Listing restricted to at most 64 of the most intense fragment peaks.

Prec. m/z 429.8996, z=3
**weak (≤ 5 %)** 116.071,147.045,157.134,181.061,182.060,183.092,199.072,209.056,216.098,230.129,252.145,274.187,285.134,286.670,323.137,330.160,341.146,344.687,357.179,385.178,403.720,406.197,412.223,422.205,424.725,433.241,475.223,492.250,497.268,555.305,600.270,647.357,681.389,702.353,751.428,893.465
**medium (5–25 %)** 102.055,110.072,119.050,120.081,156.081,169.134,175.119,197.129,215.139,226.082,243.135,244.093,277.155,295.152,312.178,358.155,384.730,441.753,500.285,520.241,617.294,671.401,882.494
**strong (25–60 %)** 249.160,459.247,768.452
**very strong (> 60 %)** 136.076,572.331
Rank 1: YIENPVLFHR, probability 0.99
Modifications: none
Formula: C61H90N16O15
Calculated monoisotopic mass: 1286.6772 Da
Share of listed intensity explained: 85%
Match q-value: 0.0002
Neutral mass: 1286.677 Da
Residues the ladder does not order: Y1-I2
Annotation:
Imm-E: 102.055
Imm-H: 110.072
Imm-F: 120.081
Imm-Y: 136.076
internal-PV-CO: 169.134
y1+: 175.119
internal-PV: 197.129
internal-IE-CO: 215.139
internal-EN-CO: 216.098
internal-EN-H2O: 226.082
y3++: 230.129
internal-IE: 243.135
internal-EN: 244.093
a2+: 249.160
b2+: 277.155
internal-FH: 285.134
y4++: 286.670
y2-NH3+: 295.152
y2+: 312.178
internal-ENP-H2O: 323.137
internal-ENP: 341.146
internal-IEN: 357.179
y6++: 384.730
b3+: 406.197
y7-NH3++: 433.241
y7++: 441.753
y3+: 459.247
a4+: 492.250
y8-H2O++: 497.268
b4+: 520.241
y4-NH3+: 555.305
y4+: 572.331
b5-NH3+: 600.270
b5+: 617.294
y5+: 671.401
y6-NH3+: 751.428
y6+: 768.452
y7+: 882.494

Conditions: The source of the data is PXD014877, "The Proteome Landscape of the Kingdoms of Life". The sample: organism: Gallus gallus; fraction: high-pH fraction 7. Enzymatic digestion was performed using trypsin. Instrument: Q Exactive; fragmentation: HCD.